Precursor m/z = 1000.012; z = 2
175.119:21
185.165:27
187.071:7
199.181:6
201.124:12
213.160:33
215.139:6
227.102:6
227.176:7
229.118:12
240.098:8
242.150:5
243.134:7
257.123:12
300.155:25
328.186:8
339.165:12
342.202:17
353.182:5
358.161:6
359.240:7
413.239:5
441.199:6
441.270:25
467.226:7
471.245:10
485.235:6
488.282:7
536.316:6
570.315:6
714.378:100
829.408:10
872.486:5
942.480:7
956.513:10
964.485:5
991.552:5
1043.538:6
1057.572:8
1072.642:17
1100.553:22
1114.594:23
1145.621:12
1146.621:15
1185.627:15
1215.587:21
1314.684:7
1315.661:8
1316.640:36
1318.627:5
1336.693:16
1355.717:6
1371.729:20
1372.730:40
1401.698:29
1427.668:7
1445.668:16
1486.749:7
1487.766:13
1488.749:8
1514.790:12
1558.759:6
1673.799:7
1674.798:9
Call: EVQQLSEAGTGSIYTLFR 0.99
Modified residues: none; Molecular formula: C88H139N23O30; Theoretical neutral mass: 1998.0058 Da; Cleavages seen: 10 of 17; Observed mass: 1998.009 Da; Order not fixed by the main ion series: E1-V2, G11-Y14, T15-F17
Peaks accounted for:
mz,ion
175.119,y1
536.316,y4
956.513,y8
1057.572,y9
1114.594,y10
1185.627,y11
1314.684,y12
1401.698,y13
1514.790,y14
229.118,b2
485.235,b4
339.165,b3-18
467.226,b4-18
1445.668,b14-18
201.124,a2

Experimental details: Enzyme used for proteolysis: trypsin. These spectra were measured on Q Exactive.